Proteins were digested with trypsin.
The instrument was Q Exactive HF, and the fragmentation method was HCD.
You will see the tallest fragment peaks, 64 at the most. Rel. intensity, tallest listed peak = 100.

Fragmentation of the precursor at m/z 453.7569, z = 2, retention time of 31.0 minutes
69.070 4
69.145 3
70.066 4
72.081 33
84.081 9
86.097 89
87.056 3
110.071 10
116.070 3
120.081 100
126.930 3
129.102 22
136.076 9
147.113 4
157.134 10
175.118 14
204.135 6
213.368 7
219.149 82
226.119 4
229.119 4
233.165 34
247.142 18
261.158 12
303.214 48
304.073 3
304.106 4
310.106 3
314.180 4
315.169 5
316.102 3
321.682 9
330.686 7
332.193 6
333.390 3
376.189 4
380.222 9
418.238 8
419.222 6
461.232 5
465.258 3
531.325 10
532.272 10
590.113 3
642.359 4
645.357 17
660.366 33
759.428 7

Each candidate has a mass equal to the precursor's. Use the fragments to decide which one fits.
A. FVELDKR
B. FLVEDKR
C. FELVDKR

Candidate A: FVELDKR. Matched b and y ions stand at 10 for A, 6 for B and 5 for C.

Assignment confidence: confident, 99%
Annotated peaks:
- immonium F, 120.081
- immonium L/I, 86.097
- a2, 219.149
- y2, 303.214
- y5, 660.366
- immonium V, 72.081
- b2, 247.142
- y1, 175.118
- y4, 531.325
- immonium K-NH3, 84.081
- y5-H2O++, 321.682
- y6++, 380.222
- y3, 418.238
- y5++, 330.686
- y6, 759.428
- internal VE, 229.119
- b3, 376.189
- y5-H2O, 642.359